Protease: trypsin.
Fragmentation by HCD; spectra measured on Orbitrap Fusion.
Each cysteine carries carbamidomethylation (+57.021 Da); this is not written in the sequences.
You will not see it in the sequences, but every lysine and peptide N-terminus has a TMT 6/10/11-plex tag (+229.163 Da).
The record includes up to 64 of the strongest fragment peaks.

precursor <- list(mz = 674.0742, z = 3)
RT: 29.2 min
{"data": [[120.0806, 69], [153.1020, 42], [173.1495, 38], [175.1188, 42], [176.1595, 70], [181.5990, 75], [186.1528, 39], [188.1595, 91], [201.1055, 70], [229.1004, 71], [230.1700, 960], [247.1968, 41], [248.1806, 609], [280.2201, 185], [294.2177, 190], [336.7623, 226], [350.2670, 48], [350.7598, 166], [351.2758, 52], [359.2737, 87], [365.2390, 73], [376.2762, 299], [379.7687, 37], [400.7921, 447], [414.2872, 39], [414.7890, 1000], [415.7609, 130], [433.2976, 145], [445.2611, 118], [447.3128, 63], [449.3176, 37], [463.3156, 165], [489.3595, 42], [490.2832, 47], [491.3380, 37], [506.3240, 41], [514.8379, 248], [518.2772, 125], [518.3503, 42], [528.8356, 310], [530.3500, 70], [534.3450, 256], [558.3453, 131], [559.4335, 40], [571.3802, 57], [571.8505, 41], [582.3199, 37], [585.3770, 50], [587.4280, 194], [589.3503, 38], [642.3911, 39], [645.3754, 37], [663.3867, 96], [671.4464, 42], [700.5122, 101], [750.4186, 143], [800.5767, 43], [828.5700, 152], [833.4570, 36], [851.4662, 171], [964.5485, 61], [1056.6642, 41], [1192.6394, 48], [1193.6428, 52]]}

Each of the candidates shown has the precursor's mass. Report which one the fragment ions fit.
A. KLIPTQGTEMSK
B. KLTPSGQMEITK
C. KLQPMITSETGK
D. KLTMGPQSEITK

It is C, KLQPMITSETGK. Count the b and y ions that match: 6 for A, 5 for B, 18 for C and 5 for D.

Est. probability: 0.99
Ions assigned: b3^2+ 414.7890, intact tag 230.1700, b5^2+ 528.8356, y1 376.2762, y3 534.3450, b1 587.4280, b1^2+ 294.2177, y6 851.4662, b2^2+ 350.7598, b4^2+ 463.3156, b3 828.5700, y2 433.2976, y5 750.4186, b2 700.5122, y4 663.3867, int. PM 229.1004, int. PM-CO 201.1055, y7 964.5485, y9 isotope 1193.6428, b6^2+ 585.3770, y9 1192.6394, a3 800.5767, b5 1056.6642, a1 559.4335, y4-H2O 645.3754, y6-H2O 833.4570